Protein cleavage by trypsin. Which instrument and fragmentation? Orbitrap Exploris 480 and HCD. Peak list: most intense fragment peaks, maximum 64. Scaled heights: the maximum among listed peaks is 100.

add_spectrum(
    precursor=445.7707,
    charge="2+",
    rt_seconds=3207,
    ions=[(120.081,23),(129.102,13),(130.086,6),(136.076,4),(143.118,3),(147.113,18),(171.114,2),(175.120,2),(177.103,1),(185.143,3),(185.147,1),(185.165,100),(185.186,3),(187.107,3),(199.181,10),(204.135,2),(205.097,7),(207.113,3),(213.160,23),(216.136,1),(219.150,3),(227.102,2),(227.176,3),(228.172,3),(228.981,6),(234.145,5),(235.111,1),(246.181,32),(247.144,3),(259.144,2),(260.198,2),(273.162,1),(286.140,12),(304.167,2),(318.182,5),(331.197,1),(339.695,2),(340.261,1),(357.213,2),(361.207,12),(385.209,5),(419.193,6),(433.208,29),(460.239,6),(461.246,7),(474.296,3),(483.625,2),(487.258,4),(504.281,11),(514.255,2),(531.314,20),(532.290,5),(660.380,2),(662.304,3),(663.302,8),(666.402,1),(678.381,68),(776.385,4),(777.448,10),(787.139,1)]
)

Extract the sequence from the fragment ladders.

From precursor m/z 445.7707 and charge 2+, the neutral mass comes to 889.527 Da.

y ions read from the C-terminal end; the starting point is water plus a proton (19.018):
y1 147.113: +128.095 = K
y2 246.181: +99.068 = V
y3 361.207: +115.026 = D
y4 474.296: +113.089 = L/I
y5 531.314: +57.018 = G
y6 678.381: +147.067 = F
y7 777.448: +99.067 = V
Intact peptide (MH+) less the final y ion: 113.09 = L/I

LVFGLDVK is the matched peptide, and its calculated mass is 889.527 Da. The masses do not tell L from I, so that choice is not read from the ladders.

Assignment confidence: 99%
Fragment matches: {"120.081": "imm. F", "129.102": "y1-H2O", "130.086": "y1-NH3", "143.118": "GL-CO internal", "147.113": "y1", "171.114": "GL internal", "177.103": "FG-CO internal", "185.165": "a2", "205.097": "FG internal", "213.160": "b2", "219.150": "VF-CO internal", "228.172": "y2-H2O", "246.181": "y2", "247.144": "VF internal", "286.140": "GLD internal", "304.167": "VFG internal", "318.182": "FGL internal", "339.695": "y6++", "361.207": "y3", "385.209": "GLDV internal", "433.208": "FGLD internal", "474.296": "y4", "531.314": "y5", "678.381": "y6", "777.448": "y7"}